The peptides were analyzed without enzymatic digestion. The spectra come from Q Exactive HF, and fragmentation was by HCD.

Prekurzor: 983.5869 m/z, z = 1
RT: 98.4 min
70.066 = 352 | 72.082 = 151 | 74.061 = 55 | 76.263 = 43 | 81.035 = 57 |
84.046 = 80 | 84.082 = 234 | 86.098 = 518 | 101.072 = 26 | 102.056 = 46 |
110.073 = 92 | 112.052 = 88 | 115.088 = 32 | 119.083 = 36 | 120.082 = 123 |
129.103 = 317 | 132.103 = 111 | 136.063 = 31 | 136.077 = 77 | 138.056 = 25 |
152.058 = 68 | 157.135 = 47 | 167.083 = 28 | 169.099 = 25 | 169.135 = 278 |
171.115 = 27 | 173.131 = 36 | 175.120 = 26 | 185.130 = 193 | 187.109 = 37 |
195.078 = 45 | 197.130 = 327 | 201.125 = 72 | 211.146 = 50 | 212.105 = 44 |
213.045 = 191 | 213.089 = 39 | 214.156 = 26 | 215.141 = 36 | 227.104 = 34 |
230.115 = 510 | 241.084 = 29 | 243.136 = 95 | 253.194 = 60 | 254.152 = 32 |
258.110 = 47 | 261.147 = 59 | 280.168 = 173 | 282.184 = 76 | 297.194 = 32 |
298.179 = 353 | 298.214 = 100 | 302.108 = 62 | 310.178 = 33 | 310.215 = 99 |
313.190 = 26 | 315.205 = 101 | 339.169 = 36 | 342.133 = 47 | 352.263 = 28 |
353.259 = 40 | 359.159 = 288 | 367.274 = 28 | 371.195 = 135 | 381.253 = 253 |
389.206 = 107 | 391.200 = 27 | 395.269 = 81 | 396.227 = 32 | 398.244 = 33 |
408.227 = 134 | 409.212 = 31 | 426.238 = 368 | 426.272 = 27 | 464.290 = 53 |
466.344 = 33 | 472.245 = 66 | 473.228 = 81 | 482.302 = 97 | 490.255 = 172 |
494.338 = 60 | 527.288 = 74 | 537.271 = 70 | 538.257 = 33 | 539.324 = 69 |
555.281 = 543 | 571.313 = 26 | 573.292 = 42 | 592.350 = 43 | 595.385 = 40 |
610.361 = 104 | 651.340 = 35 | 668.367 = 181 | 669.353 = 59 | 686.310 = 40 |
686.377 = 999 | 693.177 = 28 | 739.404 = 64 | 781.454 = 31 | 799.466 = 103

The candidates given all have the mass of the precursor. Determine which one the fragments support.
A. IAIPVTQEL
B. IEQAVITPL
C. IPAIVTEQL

A, i.e. IAIPVTQEL. b and y ions that find a matching peak: 11 for A, 3 for B and 8 for C.

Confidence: 0.99
Assignments:
686.377  y6
555.281  internal PVTQE
86.098  Imm-L/I
426.238  internal PVTQ
298.179  internal PVT
70.066  Imm-P
359.159  internal TQE
381.253  internal AIPV
185.130  b2
668.367  y6-18
280.168  internal PVT-18
490.255  y4
72.082  Imm-V
371.195  y3-18
132.103  y1
389.206  y3
799.466  y7
298.214  b3
310.215  internal IPV
243.136  y2-18
395.269  b4
473.228  y4-17
84.046  Imm-E-18
282.184  internal AIP
472.245  y4-18
494.338  b5
261.147  y2
669.353  y6-17
74.061  Imm-T
157.135  a2
102.056  Imm-E
595.385  b6
466.344  a5
781.454  y7-18
367.274  a4
101.072  Imm-Q
571.313  y5-18